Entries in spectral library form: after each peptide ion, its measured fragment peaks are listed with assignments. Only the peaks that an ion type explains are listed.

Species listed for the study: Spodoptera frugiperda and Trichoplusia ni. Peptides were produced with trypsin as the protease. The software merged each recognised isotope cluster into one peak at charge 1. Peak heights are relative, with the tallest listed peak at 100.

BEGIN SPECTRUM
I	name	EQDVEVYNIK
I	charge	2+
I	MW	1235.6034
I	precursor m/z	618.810
ProductMz  rel_int (%)  Ion
129.10  24  y1-H2O
130.09  16  y1-NH3
136.08  25  imm(Y)
147.11  33  y1
240.10  92  b2-H2O
241.08  9  b2-NH3
260.20  26  y2
344.14  30  internal-DVE
355.12  100  b3-H2O
357.21  18  y3-NH3
374.24  38  y3
377.18  22  internal-VYN
443.21  17  internal-DVEV
454.19  10  b4-H2O
506.22  16  internal-EVYN
537.30  53  y4
636.37  32  y5
747.40  9  y6-H2O
765.41  49  y6
864.48  11  y7
979.51  20  y8
END SPECTRUM
Confidence: firm, 99%

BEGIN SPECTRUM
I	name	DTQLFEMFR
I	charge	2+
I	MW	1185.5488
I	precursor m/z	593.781
ProductMz  rel_int (%)  Ion
120.08  86  imm(F)
158.09  7  y1-NH3
175.12  34  y1
189.09  30  a2
199.07  53  b2-H2O
212.10  5  internal-TQ-H2O
214.15  8  internal-QL-CO
217.08  14  b2
230.11  6  internal-TQ
233.16  4  internal-LF-CO
242.15  4  internal-QL
261.16  7  internal-LF
277.12  19  internal-FE
305.16  17  y2-NH3
322.19  13  y2
327.13  33  b3-H2O
345.14  15  b3
390.20  7  internal-LFE
436.20  8  y3-NH3
453.23  34  y3
458.22  4  b4
564.26  5  y4-H2O
582.27  37  y4
712.31  5  y5-NH3
729.34  100  y5
842.42  64  y6
952.47  15  y7-H2O
953.45  17  y7-NH3
970.48  19  y7
END SPECTRUM
Confidence: firm, 99%

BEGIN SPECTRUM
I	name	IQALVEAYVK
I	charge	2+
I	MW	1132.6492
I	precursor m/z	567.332
ProductMz  rel_int (%)  Ion
129.10  53  y1-H2O
130.09  20  y1-NH3
136.08  100  imm(Y)
147.11  35  y1
225.12  17  b2-NH3
242.15  43  b2
246.18  16  y2
300.16  14  internal-VEA
313.19  19  b3
364.15  7  internal-EAY
409.24  17  y3
480.28  15  y4
609.33  15  y5
708.40  14  y6
821.48  11  y7
892.52  26  y8
END SPECTRUM
Confidence: firm, 99%

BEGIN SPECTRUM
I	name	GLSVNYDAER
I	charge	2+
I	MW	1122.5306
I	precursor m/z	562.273
ProductMz  rel_int (%)  Ion
112.09  3  imm(R-NH3)
136.08  12  imm(Y)
143.12  100  a2
158.09  6  y1-NH3
159.11  55  internal-SV-CO
169.10  3  internal-SV-H2O
171.11  40  b2
173.13  4  internal-LS-CO
175.12  41  y1
187.11  13  internal-SV
201.09  2  internal-AE
201.12  4  internal-LS
214.12  4  internal-VN
240.13  36  b3-H2O
250.12  7  internal-NY-CO
258.14  23  b3
278.11  7  internal-NY
287.13  3  y2-NH3
301.15  5  internal-SVN
304.16  4  y2
339.20  5  b4-H2O
358.17  5  y3-NH3
375.20  53  y3
393.14  5  internal-NYD
473.20  4  y4-NH3
490.22  25  y4
636.26  3  y5-NH3
653.29  35  y5
750.30  20  y6-NH3
767.33  97  y6
866.40  24  y7
935.42  2  y8-H2O
936.41  4  y8-NH3
953.43  53  y8
END SPECTRUM
Confidence: firm, 99%

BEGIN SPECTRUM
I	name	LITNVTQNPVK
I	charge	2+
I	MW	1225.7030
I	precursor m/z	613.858
ProductMz  rel_int (%)  Ion
129.10  57  y1-H2O
130.09  20  y1-NH3
147.11  45  y1
199.18  100  a2
227.18  27  b2
297.15  15  internal-TNV-H2O
311.17  6  internal-NPV
315.16  12  internal-TNV
343.23  36  y3
344.16  7  internal-TQN
440.25  13  y4-NH3
457.28  18  y4
568.31  11  y5-NH3
585.34  10  y5
686.38  42  y6
785.45  19  y7
899.49  16  y8
1000.54  45  y9
1096.59  49  y10-NH3
END SPECTRUM
Confidence: firm, 99%

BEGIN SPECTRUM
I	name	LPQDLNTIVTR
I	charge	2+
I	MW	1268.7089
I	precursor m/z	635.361
ProductMz  rel_int (%)  Ion
173.13  31  internal-VT-CO
175.12  34  y1
183.15  30  a2
198.12  23  internal-PQ-CO
201.12  31  internal-VT
211.14  16  b2
216.10  7  internal-NT
226.12  49  internal-PQ
244.09  10  internal-QD
276.17  17  y2
341.15  45  internal-PQD
375.24  23  y3
454.23  15  b4
488.32  15  y4
589.36  25  y5
703.41  48  y6
816.49  53  y7
931.52  100  y8
1041.57  26  y9-H2O
1042.56  27  y9-NH3
1059.58  73  y9
1139.61  31  y10-NH3
1156.63  77  y10
END SPECTRUM
Confidence: firm, 99%